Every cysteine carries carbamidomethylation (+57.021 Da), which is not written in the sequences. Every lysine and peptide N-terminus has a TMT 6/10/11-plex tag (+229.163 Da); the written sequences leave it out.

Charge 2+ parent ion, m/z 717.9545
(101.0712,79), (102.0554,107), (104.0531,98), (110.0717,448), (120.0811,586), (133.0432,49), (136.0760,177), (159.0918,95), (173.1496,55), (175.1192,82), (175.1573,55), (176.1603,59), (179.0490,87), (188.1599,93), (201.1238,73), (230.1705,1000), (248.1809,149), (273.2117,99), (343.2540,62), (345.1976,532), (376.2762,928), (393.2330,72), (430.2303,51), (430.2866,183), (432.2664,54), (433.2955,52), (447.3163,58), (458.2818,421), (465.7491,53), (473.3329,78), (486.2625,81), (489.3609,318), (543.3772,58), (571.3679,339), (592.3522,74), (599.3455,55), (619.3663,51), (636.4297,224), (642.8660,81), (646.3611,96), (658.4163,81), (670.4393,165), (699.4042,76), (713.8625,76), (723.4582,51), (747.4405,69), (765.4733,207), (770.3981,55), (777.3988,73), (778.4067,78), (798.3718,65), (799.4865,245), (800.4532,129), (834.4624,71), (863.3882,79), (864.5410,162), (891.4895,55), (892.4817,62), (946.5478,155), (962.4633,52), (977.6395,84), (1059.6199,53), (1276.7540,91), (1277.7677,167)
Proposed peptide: DIIVEFIK, 0.99
Elemental formula: C63[13C]8H117N11[15N]2O17; Monoisotopic mass: 1433.8899 Da; Precursor error: +3.1 ppm; Intensity explained: 55%; Cleavages seen: 7 of 7; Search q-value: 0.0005; Protein match: Pre-mRNA-splicing factor 38A (PRPF38A, Q8NAV1); Location: 85-92; Species: Homo sapiens; Neutral mass: 1433.894 Da
Annotated peaks:
102.0554 imm. E
120.0811 imm. F
230.1705 intact tag
345.1976 b(1)
376.2762 y(1)
430.2866 a(2)
458.2818 b(2)
489.3609 y(2)
543.3772 a(3)
571.3679 b(3)
636.4297 y(3)
670.4393 b(4)
765.4733 y(4)
864.5410 y(5)
946.5478 b(6)

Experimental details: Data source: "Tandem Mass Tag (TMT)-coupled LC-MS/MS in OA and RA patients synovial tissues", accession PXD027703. The sample analysed here came from Homo sapiens. Conditions of this sample: run type: fraction series; material: synovial tissue; mixed groups: rheumatoid arthritis pools and osteoarthritis pools; extract: high pH reversed-phase peptide fraction. Protein cleavage by trypsin. Instrument used: Q Exactive. Fragmentation used: HCD.